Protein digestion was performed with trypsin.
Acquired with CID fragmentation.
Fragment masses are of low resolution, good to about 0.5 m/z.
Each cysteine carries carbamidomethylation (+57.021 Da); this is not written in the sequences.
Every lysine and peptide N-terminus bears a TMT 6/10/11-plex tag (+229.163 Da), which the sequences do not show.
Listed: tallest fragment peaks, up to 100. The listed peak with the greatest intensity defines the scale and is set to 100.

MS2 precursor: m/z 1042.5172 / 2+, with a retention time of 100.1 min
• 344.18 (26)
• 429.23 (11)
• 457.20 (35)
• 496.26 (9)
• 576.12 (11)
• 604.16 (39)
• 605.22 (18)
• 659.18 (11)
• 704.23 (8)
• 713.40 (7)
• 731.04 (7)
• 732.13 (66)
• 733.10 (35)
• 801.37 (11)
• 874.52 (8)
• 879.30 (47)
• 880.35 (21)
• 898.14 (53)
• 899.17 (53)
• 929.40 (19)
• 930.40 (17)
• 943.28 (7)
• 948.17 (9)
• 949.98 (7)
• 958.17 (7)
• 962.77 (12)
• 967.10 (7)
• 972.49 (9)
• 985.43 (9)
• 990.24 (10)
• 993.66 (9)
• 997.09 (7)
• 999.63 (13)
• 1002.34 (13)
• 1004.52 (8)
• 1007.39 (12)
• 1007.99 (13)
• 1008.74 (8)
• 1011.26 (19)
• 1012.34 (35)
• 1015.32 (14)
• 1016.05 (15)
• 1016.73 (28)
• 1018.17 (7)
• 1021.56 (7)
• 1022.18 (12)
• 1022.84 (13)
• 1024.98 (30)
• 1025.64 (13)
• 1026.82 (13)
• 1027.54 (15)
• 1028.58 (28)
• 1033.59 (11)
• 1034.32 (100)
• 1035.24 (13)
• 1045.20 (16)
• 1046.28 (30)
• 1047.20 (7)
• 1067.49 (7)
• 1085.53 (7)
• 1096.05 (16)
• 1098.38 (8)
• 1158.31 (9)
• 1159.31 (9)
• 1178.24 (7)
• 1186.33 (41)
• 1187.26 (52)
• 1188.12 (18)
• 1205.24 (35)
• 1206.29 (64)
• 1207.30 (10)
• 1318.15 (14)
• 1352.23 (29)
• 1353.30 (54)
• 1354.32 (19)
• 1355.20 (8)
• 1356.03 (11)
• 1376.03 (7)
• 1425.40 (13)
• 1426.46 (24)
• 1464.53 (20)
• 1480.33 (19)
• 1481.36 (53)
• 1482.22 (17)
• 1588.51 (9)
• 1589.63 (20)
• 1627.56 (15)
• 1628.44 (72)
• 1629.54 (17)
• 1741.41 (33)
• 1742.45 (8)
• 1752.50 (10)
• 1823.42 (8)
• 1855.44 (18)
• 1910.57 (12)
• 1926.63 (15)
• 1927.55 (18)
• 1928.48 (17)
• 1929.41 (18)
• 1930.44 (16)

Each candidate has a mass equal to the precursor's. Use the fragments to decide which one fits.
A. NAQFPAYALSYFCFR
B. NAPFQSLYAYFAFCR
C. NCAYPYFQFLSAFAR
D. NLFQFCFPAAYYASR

NLFQFCFPAAYYASR, listed as D.

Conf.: near certain
Marked peaks: 344.18 [b1] | 429.23 [a2] | 457.20 [b2] | 496.26 [y4] | 576.12 [a3] | 604.16 [b3] | 605.22 [b3 M+1] | 659.18 [y5] | 704.23 [a4] | 732.13 [b4] | 733.10 [b4 M+1] | 801.37 [y7] | 879.30 [b5] | 880.35 [b5 M+1] | 898.14 [y8] | 1011.26 [a6] | 1022.18 [b6-17] | 1033.59 [precursor-18(2+)] | 1034.32 [precursor-17(2+)] | 1045.20 [y9] | 1186.33 [b7] | 1205.24 [y10] | 1352.23 [y11] | 1425.40 [b10] | 1480.33 [y12] | 1588.51 [b11] | 1627.56 [y13]